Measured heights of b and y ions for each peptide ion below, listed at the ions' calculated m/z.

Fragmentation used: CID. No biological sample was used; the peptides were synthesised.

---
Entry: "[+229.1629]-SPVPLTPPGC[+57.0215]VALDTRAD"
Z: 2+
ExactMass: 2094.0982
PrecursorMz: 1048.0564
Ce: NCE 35
peakList:
  317.202: 7  # b1
  414.255: 1  # b2
  462.231: 52  # y4
  513.323: 40  # b3
  539.253: 1  # y10^2
  577.258: 4  # y5
  610.376: 2  # b4
  636.306: 11  # y12^2
  690.342: 4  # y6
  723.460: 28  # b5
  743.372: 1  # y14^2
  761.379: 6  # y7
  791.898: 4  # y15^2
  824.508: 60  # b6
  860.447: 6  # y8
  889.959: 5  # y17^2
  921.561: 1  # b7
  946.019: 17  # b16^2
  981.538: 27  # b17^2
  1018.613: 2  # b8
  1020.478: 6  # y9
  1077.499: 11  # y10
  1174.552: 11  # y11
  1235.666: 2  # b10
  1271.605: 100  # y12
  1334.734: 2  # b11
  1372.653: 17  # y13
  1405.771: 6  # b12
  1485.737: 5  # y14
  1518.855: 4  # b13
  1582.789: 59  # y15
  1633.882: 49  # b14
  1681.858: 3  # y16
  1778.911: 26  # y17

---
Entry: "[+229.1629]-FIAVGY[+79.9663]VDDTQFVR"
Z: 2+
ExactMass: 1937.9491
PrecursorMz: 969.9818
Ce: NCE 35
peakList:
  377.239: 37  # b1
  421.256: 6  # y3
  490.323: 49  # b2
  549.314: 7  # y4
  561.360: 64  # b3
  611.761: 2  # y9^2
  650.362: 100  # y5
  660.428: 58  # b4
  689.806: 1  # y11^2
  717.450: 10  # b5
  725.324: 2  # y12^2
  765.389: 83  # y6
  781.866: 3  # y13^2
  880.416: 16  # y7
  960.479: 42  # b6
  979.484: 10  # y8
  1059.548: 15  # b7
  1174.575: 65  # b8
  1222.514: 8  # y9
  1279.535: 58  # y10
  1289.602: 73  # b9
  1378.604: 29  # y11
  1390.649: 2  # b10
  1449.641: 39  # y12
  1518.708: 3  # b11
  1562.725: 19  # y13
  1665.776: 4  # b12
  1764.845: 12  # b13

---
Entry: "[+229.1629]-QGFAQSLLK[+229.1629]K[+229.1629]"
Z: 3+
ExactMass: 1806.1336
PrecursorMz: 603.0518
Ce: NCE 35
peakList:
  358.229: 16  # b1
  367.270: 7  # y2^2
  376.276: 26  # y1
  415.250: 12  # b2
  423.812: 17  # y3^2
  480.355: 11  # y4^2
  523.871: 19  # y5^2
  562.319: 16  # b3
  587.900: 18  # y6^2
  623.418: 19  # y7^2
  633.356: 12  # b4
  696.953: 15  # y8^2
  716.440: 29  # b9^2
  725.463: 100  # y9^2
  733.534: 21  # y2
  761.414: 10  # b5
  846.618: 16  # y3
  848.446: 11  # b6
  959.702: 4  # y4
  961.530: 7  # b7
  1046.734: 8  # y5
  1074.615: 6  # b8
  1174.792: 1  # y6
  1245.829: 2  # y7

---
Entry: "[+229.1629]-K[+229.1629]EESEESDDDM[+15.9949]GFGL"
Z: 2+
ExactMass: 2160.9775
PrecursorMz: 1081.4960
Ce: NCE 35
peakList:
  540.249: 4  # y5
  587.428: 5  # b1
  639.335: 4  # b7^2
  655.276: 4  # y6
  696.848: 54  # b8^2
  716.471: 7  # b2
  754.362: 77  # b9^2
  770.303: 3  # y7
  811.875: 100  # b10^2
  845.513: 16  # b3
  885.329: 18  # y8
  913.904: 34  # b12^2
  932.545: 10  # b4
  972.362: 7  # y9
  987.438: 69  # b13^2
  1015.949: 50  # b14^2
  1061.588: 12  # b5
  1190.630: 21  # b6
  1277.662: 6  # b7
  1317.479: 2  # y12
  1392.689: 26  # b8
  1507.716: 20  # b9
  1622.743: 19  # b10

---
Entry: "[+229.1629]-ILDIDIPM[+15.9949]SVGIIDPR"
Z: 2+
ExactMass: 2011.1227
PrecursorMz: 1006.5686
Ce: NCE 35
peakList:
  343.254: 7  # b1
  387.199: 2  # y3
  456.338: 8  # b2
  500.283: 2  # y4
  571.365: 54  # b3
  613.367: 1  # y5
  670.388: 7  # y6
  684.449: 12  # b4
  769.457: 3  # y7
  799.476: 100  # b5
  856.489: 4  # y8
  912.560: 66  # b6
  1009.613: 1  # b7
  1100.577: 39  # y10
  1156.649: 3  # b8
  1213.661: 50  # y11
  1243.681: 2  # b9
  1328.688: 12  # y12
  1342.749: 7  # b10
  1399.770: 2  # b11
  1441.772: 28  # y13
  1512.854: 6  # b12
  1556.799: 7  # y14
  1625.939: 6  # b13
  1669.883: 8  # y15
  1740.965: 85  # b14

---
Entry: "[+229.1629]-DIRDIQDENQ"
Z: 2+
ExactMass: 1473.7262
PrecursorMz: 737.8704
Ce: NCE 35
peakList:
  261.119: 1  # y2
  345.197: 21  # b1
  421.750: 2  # b5^2
  458.281: 2  # b2
  485.780: 9  # b6^2
  543.293: 100  # b7^2
  607.814: 21  # b8^2
  614.382: 3  # b3
  633.247: 2  # y5
  664.836: 52  # b9^2
  842.493: 3  # b5
  970.552: 4  # b6
  1017.460: 1  # y8
  1085.579: 5  # b7
  1130.544: 23  # y9
  1214.621: 3  # b8
  1328.664: 3  # b9

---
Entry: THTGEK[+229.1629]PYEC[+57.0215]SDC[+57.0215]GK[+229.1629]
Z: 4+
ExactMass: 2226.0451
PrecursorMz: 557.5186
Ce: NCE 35
peakList:
  239.114: 2  # b2
  297.168: 22  # y3^2
  354.681: 7  # y4^2
  376.276: 17  # y1
  398.197: 4  # y5^2
  424.886: 9  # b9^3
  433.297: 77  # y2
  442.245: 37  # b6^2
  478.212: 16  # y6^2
  490.772: 3  # b7^2
  507.240: 12  # b11^3
  526.226: 21  # b5
  542.734: 7  # y7^2
  545.582: 42  # b12^3
  567.950: 1  # y10^3
  572.303: 13  # b8^2
  593.328: 47  # y3
  598.926: 100  # b13^3
  617.933: 19  # b14^3
  624.265: 2  # y8^2
  629.971: 2  # y12^3
  636.825: 38  # b9^2
  663.653: 15  # y13^3
  672.792: 25  # y9^2
  708.355: 10  # y4
  709.340: 4  # y14^3
  716.840: 23  # b10^2
  760.356: 22  # b11^2
  795.387: 3  # y5
  817.870: 42  # b12^2
  897.885: 3  # b13^2

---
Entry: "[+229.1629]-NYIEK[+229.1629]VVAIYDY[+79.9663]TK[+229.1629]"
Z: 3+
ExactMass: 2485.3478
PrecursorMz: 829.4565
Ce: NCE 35
peakList:
  344.213: 6  # b1
  360.680: 1  # y3^2
  376.276: 31  # y1
  418.194: 1  # y4^2
  477.323: 8  # y2
  499.725: 4  # y5^2
  507.276: 7  # b2
  553.834: 33  # b5^2
  556.267: 4  # y6^2
  603.368: 72  # b6^2
  620.361: 8  # b3
  641.320: 6  # y8^2
  652.903: 68  # b7^2
  688.421: 100  # b8^2
  690.854: 3  # y9^2
  720.353: 42  # y3
  744.963: 78  # b9^2
  749.403: 18  # b4
  835.380: 9  # y4
  869.483: 13  # y10^2
  884.008: 48  # b11^2
  934.005: 5  # y11^2
  990.547: 10  # y12^2
  998.443: 57  # y5
  1005.523: 11  # b12^2
  1056.047: 8  # b13^2
  1072.078: 8  # y13^2
  1106.661: 3  # b5
  1111.527: 24  # y6
  1182.565: 30  # y7
  1205.729: 3  # b6
  1281.633: 14  # y8
  1304.798: 3  # b7
  1375.835: 3  # b8
  1380.701: 3  # y9
  1488.919: 2  # b9

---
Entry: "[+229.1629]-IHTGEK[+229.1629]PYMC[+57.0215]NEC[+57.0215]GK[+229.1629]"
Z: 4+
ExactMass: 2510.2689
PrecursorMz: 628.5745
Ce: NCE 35
peakList:
  291.184: 1  # b3^2
  297.168: 8  # y3^2
  343.254: 2  # b1
  361.689: 2  # y4^2
  375.566: 5  # b6^3
  376.276: 14  # y1
  384.216: 3  # b5^2
  407.917: 2  # b7^3
  418.710: 3  # y5^2
  433.297: 60  # y2
  462.271: 13  # b8^3
  480.313: 5  # b2
  498.726: 6  # y6^2
  505.951: 14  # b9^3
  559.295: 8  # b10^3
  562.845: 43  # b6^2
  564.246: 7  # y7^2
  581.361: 3  # b3
  582.291: 3  # y10^3
  593.328: 53  # y3
  597.309: 23  # b11^3
  611.371: 4  # b7^2
  638.382: 1  # b4
  640.323: 100  # b12^3
  644.312: 1  # y12^3
  645.778: 5  # y8^2
  692.903: 8  # b8^2
  694.304: 85  # y9^2
  712.674: 5  # b14^3
  722.370: 9  # y4
  723.681: 3  # y14^3
  758.423: 28  # b9^2
  767.425: 3  # b5
  836.413: 4  # y5
  838.439: 15  # b10^2
  872.933: 1  # y10^2
  895.460: 15  # b11^2
  959.981: 10  # b12^2
  996.444: 2  # y6

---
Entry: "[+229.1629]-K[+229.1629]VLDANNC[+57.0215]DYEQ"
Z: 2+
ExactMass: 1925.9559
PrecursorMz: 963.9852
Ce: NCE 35
peakList:
  439.182: 1  # y3
  550.347: 2  # b6^2
  587.428: 9  # b1
  607.369: 5  # b7^2
  686.497: 6  # b2
  687.384: 8  # b8^2
  714.240: 1  # y5
  744.898: 94  # b9^2
  799.581: 9  # b3
  826.429: 35  # b10^2
  828.283: 2  # y6
  890.951: 100  # b11^2
  914.608: 42  # b4
  942.326: 2  # y7
  985.645: 3  # b5
  1013.363: 6  # y8
  1099.688: 6  # b6
  1213.730: 6  # b7
  1241.474: 1  # y10
  1488.788: 4  # b9
  1651.851: 1  # b10
  1780.894: 1  # b11

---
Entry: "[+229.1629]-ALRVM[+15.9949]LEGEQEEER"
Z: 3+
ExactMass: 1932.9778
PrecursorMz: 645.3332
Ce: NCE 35
peakList:
  304.162: 50  # y2
  433.204: 17  # y3
  529.815: 17  # b7^2
  622.847: 33  # b9^2
  686.876: 8  # b10^2
  690.305: 8  # y5
  751.398: 33  # b11^2
  816.496: 100  # b5
  876.369: 25  # y7
  880.440: 25  # b13^2
  1005.412: 8  # y8

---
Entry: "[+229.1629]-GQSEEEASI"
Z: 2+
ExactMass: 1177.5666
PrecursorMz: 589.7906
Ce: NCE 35
peakList:
  219.134: 32  # y2
  290.171: 10  # y3
  415.250: 6  # b2
  419.214: 6  # y4
  502.282: 13  # b3
  548.256: 13  # y5
  631.325: 6  # b4
  760.367: 16  # b5
  764.331: 6  # y7
  889.410: 29  # b6
  960.447: 100  # b7
  1047.479: 10  # b8

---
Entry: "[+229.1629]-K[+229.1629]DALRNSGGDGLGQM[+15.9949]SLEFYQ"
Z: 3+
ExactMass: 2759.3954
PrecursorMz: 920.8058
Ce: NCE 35
peakList:
  310.140: 4  # y2
  351.731: 5  # b2^2
  457.208: 2  # y3
  521.842: 1  # b5^2
  578.864: 1  # b6^2
  587.428: 2  # b1
  622.380: 2  # b7^2
  650.891: 2  # b8^2
  679.401: 5  # b9^2
  699.335: 3  # y5
  702.455: 4  # b2
  736.915: 100  # b10^2
  765.425: 6  # b11^2
  773.492: 1  # b3
  821.967: 11  # b12^2
  850.478: 10  # b13^2
  886.576: 1  # b4
  988.025: 6  # b15^2
  1031.541: 4  # b16^2
  1042.677: 2  # b5
  1061.461: 1  # y8
  1088.083: 10  # b17^2
  1118.482: 2  # y9
  1152.604: 36  # b18^2
  1226.139: 40  # b19^2
  1288.588: 12  # y11
  1307.670: 19  # b20^2
  1472.822: 8  # b10